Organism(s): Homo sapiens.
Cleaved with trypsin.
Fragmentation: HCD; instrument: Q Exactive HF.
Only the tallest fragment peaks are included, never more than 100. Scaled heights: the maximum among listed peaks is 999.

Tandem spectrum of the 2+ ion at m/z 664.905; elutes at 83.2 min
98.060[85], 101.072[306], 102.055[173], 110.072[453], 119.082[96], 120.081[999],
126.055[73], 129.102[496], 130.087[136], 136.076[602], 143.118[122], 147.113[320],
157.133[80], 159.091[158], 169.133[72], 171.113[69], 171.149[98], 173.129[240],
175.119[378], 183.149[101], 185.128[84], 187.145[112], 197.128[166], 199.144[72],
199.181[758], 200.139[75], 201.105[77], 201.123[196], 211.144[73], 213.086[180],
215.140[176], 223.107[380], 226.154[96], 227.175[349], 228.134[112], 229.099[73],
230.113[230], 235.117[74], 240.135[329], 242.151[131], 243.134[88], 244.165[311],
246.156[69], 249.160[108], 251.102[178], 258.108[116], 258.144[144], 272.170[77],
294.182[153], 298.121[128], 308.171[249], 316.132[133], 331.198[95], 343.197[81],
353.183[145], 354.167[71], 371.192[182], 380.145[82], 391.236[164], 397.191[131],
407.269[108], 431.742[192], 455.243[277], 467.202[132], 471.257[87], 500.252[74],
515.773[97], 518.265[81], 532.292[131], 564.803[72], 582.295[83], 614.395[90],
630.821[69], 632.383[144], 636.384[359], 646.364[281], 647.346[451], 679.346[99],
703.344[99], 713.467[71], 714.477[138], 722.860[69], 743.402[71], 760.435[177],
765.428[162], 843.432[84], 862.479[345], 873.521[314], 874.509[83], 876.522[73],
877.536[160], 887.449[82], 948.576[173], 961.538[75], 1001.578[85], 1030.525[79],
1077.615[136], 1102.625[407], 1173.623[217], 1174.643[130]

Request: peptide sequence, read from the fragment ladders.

Neutral precursor mass: 1327.795 Da, from m/z 664.905 at charge 2+.

y ions: C-terminus first, starting mass water plus a proton (19.018):
y1 147.113: +128.095 = K
y2 244.165: +97.052 = P
y3 391.236: +147.071 = F
y5 632.383: +241.147 = possibly L/I + Q (order not shown)
y6 760.435: +128.052 = Q
y7 873.521: +113.086 = L/I
y8 1001.578: +128.057 = Q
y9 1102.625: +101.047 = T
From the final y ion to the full peptide (MH+): 226.18 = possibly L/I + L/I

Result: [226.18 Da]TQLQ[241.147 Da]FPK, incomplete where a mass is shown. L stands for leucine or isoleucine, which have the same mass.

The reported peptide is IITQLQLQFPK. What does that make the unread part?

- II: calculated 226.168, observed 226.18
- LQ: calculated 241.143, observed 241.147
Its calculated mass is 1327.786 Da, and the precursor gives 1327.795.

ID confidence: high, 99%
Ions assigned:
120.08: imm(F)
199.18: a2
129.10: y1-H2O
1102.63: y9
227.18: b2
147.11: y1
873.52: y7
244.17: y2
101.07: imm(Q)
760.44: y6
391.24: y3
632.38: y5
130.09: y1-NH3
226.15: y2-H2O
471.26: int(TQLQ)
1001.58: y8
343.20: int(ITQ)
743.40: y6-NH3